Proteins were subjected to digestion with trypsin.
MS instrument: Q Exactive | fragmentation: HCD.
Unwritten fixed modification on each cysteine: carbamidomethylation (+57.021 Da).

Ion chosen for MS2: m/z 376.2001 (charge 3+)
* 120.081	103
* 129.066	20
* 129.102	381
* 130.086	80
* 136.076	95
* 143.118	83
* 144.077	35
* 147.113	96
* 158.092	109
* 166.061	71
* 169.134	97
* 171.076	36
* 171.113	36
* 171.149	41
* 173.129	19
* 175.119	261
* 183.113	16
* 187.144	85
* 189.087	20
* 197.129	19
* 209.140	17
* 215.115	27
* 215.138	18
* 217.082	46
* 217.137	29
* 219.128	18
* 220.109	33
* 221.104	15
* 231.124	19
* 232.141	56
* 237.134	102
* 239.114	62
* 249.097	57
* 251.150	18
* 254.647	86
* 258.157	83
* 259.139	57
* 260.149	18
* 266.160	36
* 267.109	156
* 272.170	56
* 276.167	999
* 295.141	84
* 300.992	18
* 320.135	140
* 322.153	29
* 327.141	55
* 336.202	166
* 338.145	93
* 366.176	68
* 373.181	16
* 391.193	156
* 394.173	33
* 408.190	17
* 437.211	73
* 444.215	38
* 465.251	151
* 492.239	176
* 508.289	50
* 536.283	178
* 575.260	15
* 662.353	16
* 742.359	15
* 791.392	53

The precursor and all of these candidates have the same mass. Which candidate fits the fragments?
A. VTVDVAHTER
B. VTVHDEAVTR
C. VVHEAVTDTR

VVHEAVTDTR (C). Matched ions (b and y): 1 for A, 3 for B and 9 for C.

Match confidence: 98%
Annotated peaks:
m/z 143.12: int AV-CO
m/z 158.09: y1-NH3
m/z 171.11: int AV
m/z 171.15: a2
m/z 175.12: y1
m/z 189.09: int TD-CO
m/z 209.14: int VH-CO
m/z 217.08: int TD
m/z 237.13: int VH
m/z 239.11: int HE-CO
m/z 249.10: int HE-H2O
m/z 258.16: y2-H2O
m/z 259.14: y2-NH3
m/z 267.11: int HE
m/z 276.17: y2
m/z 320.14: int HEA-H2O
m/z 336.20: b3
m/z 338.15: int HEA
m/z 366.18: int VHE
m/z 373.18: y3-H2O
m/z 391.19: y3
m/z 437.21: int VHEA
m/z 465.25: b4
m/z 492.24: y4
m/z 508.29: a5
m/z 536.28: b5
m/z 662.35: y6
m/z 791.39: y7